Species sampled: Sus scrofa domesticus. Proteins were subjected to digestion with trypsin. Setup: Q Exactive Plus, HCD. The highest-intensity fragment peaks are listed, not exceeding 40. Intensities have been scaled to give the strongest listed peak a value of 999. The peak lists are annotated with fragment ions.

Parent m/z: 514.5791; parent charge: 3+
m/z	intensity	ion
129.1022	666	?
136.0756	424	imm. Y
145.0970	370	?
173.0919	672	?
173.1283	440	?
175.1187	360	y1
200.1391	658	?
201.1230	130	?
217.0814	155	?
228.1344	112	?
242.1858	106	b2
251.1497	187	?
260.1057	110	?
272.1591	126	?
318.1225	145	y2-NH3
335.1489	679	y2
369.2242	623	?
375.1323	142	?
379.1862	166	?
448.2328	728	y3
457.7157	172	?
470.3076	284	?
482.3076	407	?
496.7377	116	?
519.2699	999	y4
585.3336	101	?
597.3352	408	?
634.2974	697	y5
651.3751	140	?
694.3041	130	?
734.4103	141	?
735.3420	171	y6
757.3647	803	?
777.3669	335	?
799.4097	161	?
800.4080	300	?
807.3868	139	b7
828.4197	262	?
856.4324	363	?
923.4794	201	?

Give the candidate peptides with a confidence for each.
IKETYGDTDAIC[Carbamidomethyl]R, probability 0.98

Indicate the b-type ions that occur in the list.
b2 and b7.

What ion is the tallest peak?
At m/z 519.2699 the ion is y4, which denotes the last 4 residues (AICR), charge 1+.